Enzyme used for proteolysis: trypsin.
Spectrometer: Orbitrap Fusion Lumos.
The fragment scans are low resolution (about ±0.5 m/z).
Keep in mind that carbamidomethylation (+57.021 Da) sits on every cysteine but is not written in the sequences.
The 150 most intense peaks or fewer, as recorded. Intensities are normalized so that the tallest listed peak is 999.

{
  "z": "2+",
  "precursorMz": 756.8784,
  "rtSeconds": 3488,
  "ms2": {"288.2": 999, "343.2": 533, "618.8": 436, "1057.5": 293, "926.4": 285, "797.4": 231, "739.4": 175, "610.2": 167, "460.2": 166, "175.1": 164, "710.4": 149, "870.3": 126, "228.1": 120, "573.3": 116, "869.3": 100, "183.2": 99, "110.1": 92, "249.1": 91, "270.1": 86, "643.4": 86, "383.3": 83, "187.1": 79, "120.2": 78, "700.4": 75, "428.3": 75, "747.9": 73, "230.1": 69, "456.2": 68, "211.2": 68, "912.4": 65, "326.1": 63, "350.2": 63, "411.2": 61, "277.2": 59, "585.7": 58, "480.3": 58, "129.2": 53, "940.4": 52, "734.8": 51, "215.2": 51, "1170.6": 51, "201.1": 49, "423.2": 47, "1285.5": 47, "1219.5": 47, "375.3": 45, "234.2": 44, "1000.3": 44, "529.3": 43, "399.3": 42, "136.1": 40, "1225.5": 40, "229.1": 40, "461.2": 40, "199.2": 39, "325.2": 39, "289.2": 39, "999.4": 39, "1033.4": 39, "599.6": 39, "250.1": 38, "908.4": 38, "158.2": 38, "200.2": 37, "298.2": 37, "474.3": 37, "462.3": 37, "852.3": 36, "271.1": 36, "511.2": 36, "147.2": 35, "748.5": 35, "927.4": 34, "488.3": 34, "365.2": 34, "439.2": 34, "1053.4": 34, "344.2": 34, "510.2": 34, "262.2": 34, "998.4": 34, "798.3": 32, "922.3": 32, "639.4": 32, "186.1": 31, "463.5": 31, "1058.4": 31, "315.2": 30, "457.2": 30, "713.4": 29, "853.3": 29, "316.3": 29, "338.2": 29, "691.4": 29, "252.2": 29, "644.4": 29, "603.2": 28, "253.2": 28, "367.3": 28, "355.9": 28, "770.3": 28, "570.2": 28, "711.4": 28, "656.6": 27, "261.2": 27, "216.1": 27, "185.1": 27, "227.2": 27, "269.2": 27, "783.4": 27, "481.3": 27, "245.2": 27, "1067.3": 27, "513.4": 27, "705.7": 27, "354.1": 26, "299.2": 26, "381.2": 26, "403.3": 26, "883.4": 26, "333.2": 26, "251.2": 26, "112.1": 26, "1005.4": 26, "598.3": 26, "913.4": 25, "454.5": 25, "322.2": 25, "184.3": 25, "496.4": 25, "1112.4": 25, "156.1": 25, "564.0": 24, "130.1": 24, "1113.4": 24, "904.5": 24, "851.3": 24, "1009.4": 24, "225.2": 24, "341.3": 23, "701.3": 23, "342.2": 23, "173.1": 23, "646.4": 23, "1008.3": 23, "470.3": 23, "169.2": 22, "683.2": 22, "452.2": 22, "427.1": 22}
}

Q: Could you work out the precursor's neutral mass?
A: Applying (m/z − 1.00728) × 2 yields 1511.742 Da.

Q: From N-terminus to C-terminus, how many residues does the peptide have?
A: A total of 13 residues.

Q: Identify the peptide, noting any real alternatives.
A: LNDLMESHIGDIR
Match probability: 0.99
Alternative assignments: none

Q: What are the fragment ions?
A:
110.1: imm. H
175.1: y1
211.2: b2-NH3
228.1: b2
270.1: y2-H2O
288.2: y2
315.2: a3
325.2: b3-H2O
326.1: b3-NH3
343.2: b3
403.3: y3
428.3: a4
439.2: b4-NH3
456.2: b4
460.2: y4
461.2: y4 iso1
570.2: b5-NH3
573.3: y5
643.4: y11 2+
710.4: y6
711.4: y6 iso1
797.4: y7
798.3: y7 iso1
926.4: y8
927.4: y8 iso1
940.4: b8
1057.5: y9
1058.4: y9 iso1
1170.6: y10
1225.5: b11